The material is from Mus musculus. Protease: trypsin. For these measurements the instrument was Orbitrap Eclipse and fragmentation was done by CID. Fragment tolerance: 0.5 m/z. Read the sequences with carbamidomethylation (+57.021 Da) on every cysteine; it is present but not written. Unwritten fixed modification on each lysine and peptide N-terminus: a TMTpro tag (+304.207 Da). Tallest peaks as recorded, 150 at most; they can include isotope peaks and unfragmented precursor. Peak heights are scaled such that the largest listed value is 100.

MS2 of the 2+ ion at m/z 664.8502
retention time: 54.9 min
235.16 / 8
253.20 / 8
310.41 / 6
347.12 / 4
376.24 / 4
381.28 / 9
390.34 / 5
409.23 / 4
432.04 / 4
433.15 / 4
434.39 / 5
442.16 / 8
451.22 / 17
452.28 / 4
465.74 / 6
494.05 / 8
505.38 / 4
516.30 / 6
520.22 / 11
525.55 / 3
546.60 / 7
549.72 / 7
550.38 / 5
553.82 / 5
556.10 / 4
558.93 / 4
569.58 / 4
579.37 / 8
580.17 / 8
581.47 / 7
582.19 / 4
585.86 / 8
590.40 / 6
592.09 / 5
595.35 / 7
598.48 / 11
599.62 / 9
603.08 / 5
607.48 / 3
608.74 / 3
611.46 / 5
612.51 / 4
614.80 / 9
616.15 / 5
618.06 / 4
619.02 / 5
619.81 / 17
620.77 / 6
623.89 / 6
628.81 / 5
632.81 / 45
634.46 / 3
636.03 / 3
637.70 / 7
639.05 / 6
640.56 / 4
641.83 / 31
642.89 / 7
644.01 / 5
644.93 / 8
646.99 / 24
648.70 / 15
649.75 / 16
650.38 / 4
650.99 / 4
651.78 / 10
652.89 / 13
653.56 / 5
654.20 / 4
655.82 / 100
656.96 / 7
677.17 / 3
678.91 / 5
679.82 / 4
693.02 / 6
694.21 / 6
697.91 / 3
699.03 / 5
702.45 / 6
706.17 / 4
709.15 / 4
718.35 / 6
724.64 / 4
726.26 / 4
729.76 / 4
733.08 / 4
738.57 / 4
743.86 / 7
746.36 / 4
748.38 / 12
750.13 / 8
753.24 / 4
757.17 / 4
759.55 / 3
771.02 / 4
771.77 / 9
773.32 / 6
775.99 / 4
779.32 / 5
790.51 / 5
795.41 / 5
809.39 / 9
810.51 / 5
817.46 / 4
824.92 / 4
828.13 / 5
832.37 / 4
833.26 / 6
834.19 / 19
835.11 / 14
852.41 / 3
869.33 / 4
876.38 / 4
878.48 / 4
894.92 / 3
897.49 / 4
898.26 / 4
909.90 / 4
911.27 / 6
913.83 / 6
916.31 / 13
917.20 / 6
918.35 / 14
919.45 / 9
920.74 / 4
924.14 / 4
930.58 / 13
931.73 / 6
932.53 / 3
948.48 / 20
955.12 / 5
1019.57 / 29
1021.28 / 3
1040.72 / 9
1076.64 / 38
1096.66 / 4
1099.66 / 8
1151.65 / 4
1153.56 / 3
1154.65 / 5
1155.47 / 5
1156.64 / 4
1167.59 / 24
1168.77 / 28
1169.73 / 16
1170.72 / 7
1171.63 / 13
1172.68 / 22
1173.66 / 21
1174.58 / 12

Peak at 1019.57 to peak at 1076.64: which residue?
The match is glycine (G): gap 57.07, residue mass 57.02.

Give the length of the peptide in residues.
9 residues.

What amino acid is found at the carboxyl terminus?
Histidine (H)

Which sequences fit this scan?
  EWQSLAGPH [confident]

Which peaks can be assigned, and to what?
655.82 p-H2O++, 1076.64 b7, 1019.57 b6, 1173.66 b8, 948.48 b5, 930.58 b5-H2O, 748.38 b3, 1174.58 b8 13C, 381.28 y4, 253.20 y2, 235.16 y2-H2O, 931.73 b5-H2O 13C, 817.46 b4-H2O

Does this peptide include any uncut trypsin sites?
None.

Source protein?
Peroxisomal bifunctional enzyme (Ehhadh, Q9DBM2), residues 706 to 714.

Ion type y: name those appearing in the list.
y2 and y4.

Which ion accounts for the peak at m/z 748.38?
For m/z 748.38, the assignment is b3: the first 3 residues (EWQ), charge 1+.